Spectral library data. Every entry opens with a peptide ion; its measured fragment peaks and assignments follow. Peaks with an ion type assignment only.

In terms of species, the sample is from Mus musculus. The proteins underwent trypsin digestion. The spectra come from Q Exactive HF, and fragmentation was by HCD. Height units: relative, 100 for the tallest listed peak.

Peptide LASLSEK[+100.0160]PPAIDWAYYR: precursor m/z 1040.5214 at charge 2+
[136.0755, 12%] imm(Y)
[157.1333, 8%] a2
[173.1282, 10%] int SL-CO
[175.1188, 11%] y1
[185.1282, 20%] b2
[201.1231, 18%] int SL
[254.1495, 34%] b3-H2O
[272.1598, 34%] b3
[338.1803, 7%] y2
[340.1496, 9%] int EK[+100.0160]-H2O
[358.1601, 7%] int EK[+100.0160]
[367.2336, 10%] b4-H2O
[379.2345, 7%] int PPAI
[427.1826, 15%] int SEK[+100.0160]-H2O
[445.1926, 25%] int SEK[+100.0160]
[494.2605, 11%] int K[+100.0160]PPA
[501.2445, 7%] y3
[558.2758, 8%] int LSEK[+100.0160]
[572.2803, 7%] y4
[583.3082, 7%] b6-H2O
[626.3112, 31%] y10(2+)
[758.3617, 39%] y5
[873.3871, 8%] y6
[1154.5613, 14%] y9
[1251.6147, 100%] y10
Probability correct: 0.99

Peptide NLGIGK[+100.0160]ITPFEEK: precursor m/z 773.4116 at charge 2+
[120.0808, 13%] imm(F)
[129.1022, 12%] y1-H2O
[130.0862, 5%] y1-NH3
[143.1177, 12%] int LG-CO
[147.1126, 10%] y1
[171.1124, 7%] int LG
[200.1390, 77%] a2
[211.1075, 10%] b2-NH3
[215.1393, 5%] int IT
[228.1338, 100%] b2
[245.1281, 6%] int PF
[258.1443, 7%] y2-H2O
[268.1275, 7%] b3-NH3
[276.1548, 10%] y2
[285.1549, 62%] b3
[374.1695, 8%] int PFE
[387.1860, 7%] y3-H2O
[405.1973, 7%] y3
[475.2182, 5%] int TPFE
[503.2129, 8%] int PFEE
[631.3111, 5%] y5-H2O
[649.3181, 60%] y5
[732.3556, 4%] y6-H2O
[750.3654, 29%] y6
[863.4493, 17%] y7
Probability correct: 0.99

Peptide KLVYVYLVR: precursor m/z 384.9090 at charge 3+
[136.0755, 100%] imm(Y)
[175.1188, 33%] y1
[257.1598, 9%] y2-NH3
[274.1863, 30%] y2
[323.2419, 7%] b3-H2O
[341.2540, 10%] b3
[387.2705, 41%] y3
[504.3166, 19%] b4
[550.3350, 39%] y4
[603.3834, 9%] b5
Probability correct: 0.99

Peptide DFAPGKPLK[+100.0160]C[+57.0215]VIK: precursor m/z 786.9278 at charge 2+
[120.0813, 7%] imm(F)
[129.1024, 79%] y1-H2O
[130.0866, 13%] y1-NH3
[147.1129, 27%] y1
[155.0816, 9%] int PG
[185.1652, 27%] int VI-CO
[186.1240, 34%] int GK
[213.1597, 24%] int VI
[235.1079, 94%] a2
[260.1968, 16%] y2
[263.1025, 100%] b2
[283.1762, 80%] int PGK
[334.1396, 17%] b3
[342.2023, 28%] int LK[+100.0160]
[354.2130, 6%] int APGK
[439.2560, 10%] int PLK[+100.0160]
[519.2966, 10%] y4
[599.2846, 6%] b6-NH3
[620.3599, 39%] y10(2+)
[655.8781, 11%] y11(2+)
[698.3510, 8%] int PLK[+100.0160]C[+57.0215]V
[721.4210, 8%] int PGKPLK[+100.0160]
[747.4080, 6%] y5
[957.5444, 52%] y7
[1142.6570, 7%] y9
[1239.7197, 16%] y10
Probability correct: 0.99

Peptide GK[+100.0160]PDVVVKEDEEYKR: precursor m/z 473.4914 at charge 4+
[136.0757, 45%] imm(Y)
[175.1189, 100%] y1
[286.1408, 91%] b2
[535.9402, 41%] y13(3+)
[536.2753, 51%] y13(3+) 13C
[548.7645, 72%] y8(2+)
[598.3013, 60%] y9(2+)
[647.8352, 36%] y10(2+)
[697.3727, 39%] y11(2+)
[754.8823, 48%] y12(2+)
[839.3920, 35%] y6
[968.4306, 46%] y7
Probability correct: 0.99

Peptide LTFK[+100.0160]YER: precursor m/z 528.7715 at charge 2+
[120.0809, 100%] imm(F)
[136.0757, 31%] imm(Y)
[175.1189, 71%] y1
[187.1439, 75%] a2
[197.1275, 19%] b2-H2O
[215.1390, 44%] b2
[304.1608, 18%] y2
[376.1847, 10%] int FK[+100.0160]
[421.7049, 12%] y5(2+)
[467.2249, 66%] y3
[519.7667, 11%] p-H2O(2+)
[695.3379, 42%] y4
[842.4023, 71%] y5
[943.4528, 36%] y6
Probability correct: 0.99